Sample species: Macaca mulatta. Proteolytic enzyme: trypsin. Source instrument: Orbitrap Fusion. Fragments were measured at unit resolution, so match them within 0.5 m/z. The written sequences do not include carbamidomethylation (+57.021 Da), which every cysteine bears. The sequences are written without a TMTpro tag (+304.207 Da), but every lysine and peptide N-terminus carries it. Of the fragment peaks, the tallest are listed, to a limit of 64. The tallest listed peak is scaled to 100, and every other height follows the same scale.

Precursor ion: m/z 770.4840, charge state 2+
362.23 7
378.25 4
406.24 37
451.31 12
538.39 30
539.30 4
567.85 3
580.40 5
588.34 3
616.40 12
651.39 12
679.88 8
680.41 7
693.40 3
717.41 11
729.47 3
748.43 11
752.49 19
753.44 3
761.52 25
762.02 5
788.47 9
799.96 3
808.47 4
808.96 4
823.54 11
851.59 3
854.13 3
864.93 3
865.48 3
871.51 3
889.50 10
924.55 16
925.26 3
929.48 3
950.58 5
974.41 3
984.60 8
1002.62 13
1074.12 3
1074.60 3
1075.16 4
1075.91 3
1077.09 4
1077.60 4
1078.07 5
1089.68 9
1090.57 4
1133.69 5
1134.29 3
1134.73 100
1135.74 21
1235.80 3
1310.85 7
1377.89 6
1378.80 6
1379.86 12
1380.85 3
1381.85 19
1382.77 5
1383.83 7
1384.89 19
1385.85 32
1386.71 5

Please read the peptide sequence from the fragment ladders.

The neutral mass of the precursor (m/z 770.4840, 2+) is 1538.953 Da.

y ions read from the C-terminal end; the starting point is water plus a proton (19.018):
y1 451.31: +432.29 = K(+304.21)
y2 538.39: +87.08 = S
y3 651.39: +113.00 = L/I
y4 752.49: +101.10 = T
y5 823.54: +71.05 = A
y6 924.55: +101.01 = T
y8 1134.73: +210.18 = a gap that fits L/I + P (order open)
Final y -> MH+: 405.23 = T with the terminal +304.21

b series read N-terminus first; origin at a proton (1.007):
b1 406.24: +405.23 = T with the terminal +304.21
b3 616.40: +210.16 = a gap that fits L/I + P (order open)
b4 717.41: +101.01 = T
b5 788.47: +71.06 = A
b6 889.50: +101.03 = T
b7 1002.62: +113.12 = L/I
b8 1089.68: +87.06 = S
From the end of the b ladder to the whole peptide (MH+, less water): 432.27 = K(+304.21)

So far the sequence reads T[gap 210.16]TATLSK, with masses in place of the unread parts. I and L are not distinguished.

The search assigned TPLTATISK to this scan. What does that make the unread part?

Gap 210.16 -> PL (210.137)
Its calculated mass is 1538.953 Da, and the precursor gives 1538.953.

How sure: very high, 99%
Fragment assignments:
  378.25 a1+
  406.24 b1+
  451.31 y1+
  538.39 y2+
  539.30 y2+ isotope
  567.85 y8++
  588.34 a3+
  616.40 b3+
  651.39 y3+
  717.41 b4+
  752.49 y4+
  753.44 y4+ isotope
  761.52 precursor-H2O++
  788.47 b5+
  823.54 y5+
  871.51 b6-H2O+
  889.50 b6+
  924.55 y6+
  984.60 b7-H2O+
  1002.62 b7+
  1089.68 b8+
  1090.57 b8+ isotope
  1134.73 y8+
  1135.74 y8+ isotope